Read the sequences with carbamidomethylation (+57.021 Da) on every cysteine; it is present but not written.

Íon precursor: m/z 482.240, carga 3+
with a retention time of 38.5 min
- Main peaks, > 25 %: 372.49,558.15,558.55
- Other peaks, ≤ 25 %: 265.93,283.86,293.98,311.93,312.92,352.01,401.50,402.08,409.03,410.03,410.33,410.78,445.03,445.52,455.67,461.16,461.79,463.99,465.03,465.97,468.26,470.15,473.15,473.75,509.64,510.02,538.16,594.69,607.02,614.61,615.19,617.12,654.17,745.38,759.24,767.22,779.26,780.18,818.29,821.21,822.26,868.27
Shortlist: {"ESLPESVHVEYR": "99%"}
Mods: none; Molecular formula: C63H97N17O22; Monoisotopic mass: 1443.6994 Da; Matched intensity: 53%; Bond coverage: 4 of 11; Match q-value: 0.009; Precursor neutral mass: 1443.698 Da; Stretches of unproven order: E1-L3, S6-H8, V9-R12
Peak annotations: {"283.86": "y4 2+", "445.03": "y7 2+", "509.64": "y8 2+", "558.15": "y9 2+", "372.49": "y9 3+"}

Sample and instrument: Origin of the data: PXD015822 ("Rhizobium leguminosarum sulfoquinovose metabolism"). The sample was prepared from Rhizobium cf. leguminosarum. Digestion was done with trypsin. MS instrument: LTQ Orbitrap Elite | fragmentation: CID. Fragment m/z values are accurate only to about 0.5.